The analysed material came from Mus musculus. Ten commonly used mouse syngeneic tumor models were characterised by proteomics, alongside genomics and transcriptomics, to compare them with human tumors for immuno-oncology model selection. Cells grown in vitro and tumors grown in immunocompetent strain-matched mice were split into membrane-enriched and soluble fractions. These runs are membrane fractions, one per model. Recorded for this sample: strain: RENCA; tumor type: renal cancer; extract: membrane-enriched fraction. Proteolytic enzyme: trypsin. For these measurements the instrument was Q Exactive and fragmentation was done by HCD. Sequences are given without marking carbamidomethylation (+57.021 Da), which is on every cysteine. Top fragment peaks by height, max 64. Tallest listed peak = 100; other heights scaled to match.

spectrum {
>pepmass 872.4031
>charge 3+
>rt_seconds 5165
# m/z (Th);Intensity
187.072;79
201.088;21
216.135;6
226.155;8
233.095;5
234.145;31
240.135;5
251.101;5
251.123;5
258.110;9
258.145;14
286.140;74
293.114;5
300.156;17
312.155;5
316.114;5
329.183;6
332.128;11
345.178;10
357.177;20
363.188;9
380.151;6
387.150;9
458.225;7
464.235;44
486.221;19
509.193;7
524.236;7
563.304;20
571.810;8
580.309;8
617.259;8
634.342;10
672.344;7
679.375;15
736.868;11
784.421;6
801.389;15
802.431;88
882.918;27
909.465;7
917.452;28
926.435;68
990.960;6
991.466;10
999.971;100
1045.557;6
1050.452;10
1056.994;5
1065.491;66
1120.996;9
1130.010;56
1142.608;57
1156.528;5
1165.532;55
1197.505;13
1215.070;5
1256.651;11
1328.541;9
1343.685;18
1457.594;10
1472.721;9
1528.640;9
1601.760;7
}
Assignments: 234.145: y2 | 363.188: y3 | 464.235: y4 | 563.304: y5 | 634.342: y6 | 802.431: y8 | 917.452: y9 | 1045.557: y10 | 1142.608: y11 | 571.810: y11^2 | 1256.651: y12 | 1343.685: y13 | 672.344: y13^2 | 1472.721: y14 | 736.868: y14^2 | 1601.760: y15 | 801.389: y15^2 | 882.918: y16^2 | 926.435: y17^2 | 999.971: y18^2 | 1065.491: y19^2 | 1130.010: y20^2 | 1165.532: y21^2 | 1215.070: y22^2 | 187.072: b2 | 286.140: b3 | 357.177: b4 | 486.221: b5 | 617.259: b6 | 216.135: y2-18 | 345.178: y3-18 | 784.421: y8-18 | 990.960: y18-18^2 | 991.466: y18-17^2 | 1120.996: y20-18^2 | 1156.528: y21-18^2 | 258.145: a3 | 329.183: a4 | 458.225: a5 | 201.088: int(AE) | 226.155: int(PK) | 233.095: int(SY-18) | 240.135: int(PAA) | 251.101: int(SY) | 293.114: int(YE) | 300.156: int(EVA) | 332.128: int(AEM) | 509.193: int(SYEE) | 580.309: int(PKDPAA)
Top hit: GEVAEMFSYEESNPKDPAAVTESK - almost certain, 99%
Modified residues: none; Calculated monoisotopic mass: 2614.1745 Da; Mass error: +5.0 ppm; Share of listed intensity explained: 90%; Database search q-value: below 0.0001; Protein: H13 protein (H13, Q861Q5); Residues: 163-186; Protein's organism: Mus musculus; Measured neutral mass: 2614.187 Da